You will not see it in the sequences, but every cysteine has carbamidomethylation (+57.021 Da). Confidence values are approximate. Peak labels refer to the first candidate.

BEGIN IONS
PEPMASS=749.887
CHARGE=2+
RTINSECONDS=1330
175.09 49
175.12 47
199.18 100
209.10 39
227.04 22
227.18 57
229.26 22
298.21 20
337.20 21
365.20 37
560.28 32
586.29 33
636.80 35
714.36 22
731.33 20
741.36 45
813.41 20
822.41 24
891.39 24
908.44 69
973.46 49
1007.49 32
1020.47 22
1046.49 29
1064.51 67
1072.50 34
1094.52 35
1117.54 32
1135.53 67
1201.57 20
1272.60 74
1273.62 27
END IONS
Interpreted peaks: 199.18 is a2 | 227.18 is b2 | 298.21 is b3 | 560.28 is b10-H2O++ | 586.29 is y5 | 636.80 is y11++ | 714.36 is y6 | 741.36 is parent-NH3++ | 813.41 is y7 | 973.46 is y8 | 1072.50 is y9 | 1201.57 is y10 | 1272.60 is y11
Assignment: LIAEVCVQSHSQK [0.99]
Theoretical neutral mass: 1497.7610 Da
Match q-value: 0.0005
Order not shown by the fragments: S9-K13

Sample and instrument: Experimental condition: organism: Plasmodium falciparum. Enzymatic digestion was performed using trypsin. Fragmentation by HCD.